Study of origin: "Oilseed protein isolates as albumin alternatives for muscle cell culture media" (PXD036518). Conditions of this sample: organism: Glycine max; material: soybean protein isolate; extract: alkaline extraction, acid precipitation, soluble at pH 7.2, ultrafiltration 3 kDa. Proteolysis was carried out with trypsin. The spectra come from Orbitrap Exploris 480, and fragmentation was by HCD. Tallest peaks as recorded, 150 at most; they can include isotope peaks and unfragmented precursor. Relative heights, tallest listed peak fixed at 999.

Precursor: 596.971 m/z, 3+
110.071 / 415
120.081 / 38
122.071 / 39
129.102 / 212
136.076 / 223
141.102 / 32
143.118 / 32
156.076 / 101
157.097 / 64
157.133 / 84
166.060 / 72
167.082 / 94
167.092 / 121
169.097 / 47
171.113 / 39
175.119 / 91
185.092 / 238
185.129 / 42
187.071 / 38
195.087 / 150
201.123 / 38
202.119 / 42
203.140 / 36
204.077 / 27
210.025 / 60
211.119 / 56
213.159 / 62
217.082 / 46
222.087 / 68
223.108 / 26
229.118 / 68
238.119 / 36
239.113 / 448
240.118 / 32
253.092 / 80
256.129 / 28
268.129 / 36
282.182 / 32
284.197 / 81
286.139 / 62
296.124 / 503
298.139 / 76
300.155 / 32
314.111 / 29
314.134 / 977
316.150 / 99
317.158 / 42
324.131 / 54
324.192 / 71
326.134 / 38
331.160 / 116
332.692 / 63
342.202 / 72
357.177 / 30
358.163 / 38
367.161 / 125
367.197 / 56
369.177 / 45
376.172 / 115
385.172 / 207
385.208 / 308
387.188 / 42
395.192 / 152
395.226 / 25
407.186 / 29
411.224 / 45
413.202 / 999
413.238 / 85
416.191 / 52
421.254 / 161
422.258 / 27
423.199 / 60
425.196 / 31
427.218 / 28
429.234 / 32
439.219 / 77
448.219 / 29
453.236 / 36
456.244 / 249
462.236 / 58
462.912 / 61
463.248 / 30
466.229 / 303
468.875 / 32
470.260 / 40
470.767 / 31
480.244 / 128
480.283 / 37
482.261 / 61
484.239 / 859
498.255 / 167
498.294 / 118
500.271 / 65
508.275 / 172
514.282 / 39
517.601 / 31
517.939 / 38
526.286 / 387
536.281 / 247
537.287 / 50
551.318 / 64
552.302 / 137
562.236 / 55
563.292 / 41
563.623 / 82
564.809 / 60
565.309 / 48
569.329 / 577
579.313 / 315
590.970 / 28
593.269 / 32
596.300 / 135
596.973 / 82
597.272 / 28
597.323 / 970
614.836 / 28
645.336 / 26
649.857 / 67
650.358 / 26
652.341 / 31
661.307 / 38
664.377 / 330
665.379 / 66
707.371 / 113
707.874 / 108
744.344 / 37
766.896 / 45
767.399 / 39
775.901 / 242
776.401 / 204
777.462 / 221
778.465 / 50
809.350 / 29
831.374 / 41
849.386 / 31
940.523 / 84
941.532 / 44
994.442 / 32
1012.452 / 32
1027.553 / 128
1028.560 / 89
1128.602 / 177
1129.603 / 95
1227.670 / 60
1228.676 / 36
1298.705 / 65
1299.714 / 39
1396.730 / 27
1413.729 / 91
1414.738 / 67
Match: THHN[Deamidated]AVTSYLKDVFR
Match probability: 0.99
Modifications: deamidation on N4 | Chemical formula: C80H121N23O24 | Calculated mass: 1787.8955 Da | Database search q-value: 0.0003 | Protein: Glycinin G4 (GY4, P02858) | Protein's organism: Glycine max
Ions assigned: 175.119 = y1; 421.254 = y3; 536.281 = y4; 664.377 = y5; 332.692 = y5^2; 777.462 = y6; 940.523 = y7; 470.767 = y7^2; 1027.553 = y8; 514.282 = y8^2; 1128.602 = y9; 564.809 = y9^2; 1227.670 = y10; 1298.705 = y11; 649.857 = y11^2; 1413.729 = y12; 707.371 = y12^2; 775.901 = y13^2; 517.601 = y13^3; 563.292 = y14^3; 239.113 = b2; 376.172 = b3; 562.236 = b5; 661.307 = b6; 331.160 = b6^2; 849.386 = b8; 425.196 = b8^2; 1012.452 = b9; 766.896 = y13-18^2; 358.163 = b3-18; 744.344 = b7-18; 831.374 = b8-18; 416.191 = b8-18^2; 994.442 = b9-18; 211.119 = a2; 590.970 = parent-18^3; 596.973 = parent^3; 286.139 = int. N[Deamidated]AV; 324.131 = int. HN[Deamidated]A; 387.188 = int. N[Deamidated]AVT; 423.199 = int. HN[Deamidated]AV; 110.071 = imm. H; 120.081 = imm. F; 136.076 = imm. Y; 240.118 = b2 13C; 422.258 = y3 13C; 517.939 = y13^3 13C; 537.287 = y4 13C; 563.623 = y14^3 13C; 565.309 = y9^2 13C; 650.358 = y11^2 13C; 665.379 = y5 13C; 707.874 = y12^2 13C; 767.399 = y13-18^2 13C; 776.401 = y13^2 13C; 778.465 = y6 13C; 941.532 = y7 13C; 1028.560 = y8 13C; 1129.603 = y9 13C; 1228.676 = y10 13C; 1299.714 = y11 13C; 1414.738 = y12 13C